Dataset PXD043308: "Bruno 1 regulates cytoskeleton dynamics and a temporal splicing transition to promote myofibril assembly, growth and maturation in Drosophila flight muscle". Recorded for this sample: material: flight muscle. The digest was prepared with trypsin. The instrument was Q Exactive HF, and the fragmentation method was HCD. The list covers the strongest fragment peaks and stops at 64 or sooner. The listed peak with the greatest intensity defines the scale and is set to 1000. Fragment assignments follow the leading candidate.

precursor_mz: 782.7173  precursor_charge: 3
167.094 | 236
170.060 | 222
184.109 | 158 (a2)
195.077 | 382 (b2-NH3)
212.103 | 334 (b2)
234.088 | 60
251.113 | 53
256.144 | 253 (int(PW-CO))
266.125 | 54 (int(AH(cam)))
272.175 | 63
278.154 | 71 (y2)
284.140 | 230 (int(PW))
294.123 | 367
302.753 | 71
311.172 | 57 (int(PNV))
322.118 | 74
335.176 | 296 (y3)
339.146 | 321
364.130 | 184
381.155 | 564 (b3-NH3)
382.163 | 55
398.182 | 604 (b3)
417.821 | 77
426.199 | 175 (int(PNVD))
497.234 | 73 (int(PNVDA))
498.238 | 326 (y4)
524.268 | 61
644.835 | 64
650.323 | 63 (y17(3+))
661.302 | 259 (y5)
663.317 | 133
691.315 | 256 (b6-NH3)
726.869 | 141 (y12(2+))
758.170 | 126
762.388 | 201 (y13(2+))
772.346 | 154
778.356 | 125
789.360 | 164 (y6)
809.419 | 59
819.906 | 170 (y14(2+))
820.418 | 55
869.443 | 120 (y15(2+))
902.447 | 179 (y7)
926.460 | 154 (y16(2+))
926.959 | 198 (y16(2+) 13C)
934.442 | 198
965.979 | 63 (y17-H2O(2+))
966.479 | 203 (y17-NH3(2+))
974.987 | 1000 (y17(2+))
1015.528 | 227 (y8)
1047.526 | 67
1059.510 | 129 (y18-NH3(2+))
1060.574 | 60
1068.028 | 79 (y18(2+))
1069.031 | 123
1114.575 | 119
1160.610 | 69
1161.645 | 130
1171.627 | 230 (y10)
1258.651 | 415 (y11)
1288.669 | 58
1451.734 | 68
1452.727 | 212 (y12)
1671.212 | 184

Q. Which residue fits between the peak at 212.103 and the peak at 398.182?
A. The gap amounts to 186.079; the matching residue is tryptophan (W) at residue mass 186.079.

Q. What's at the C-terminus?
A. Lysine, i.e. K.

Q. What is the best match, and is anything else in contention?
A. NPWPNVDAH(cam)SGVLLQYYGMK - highly likely, 90%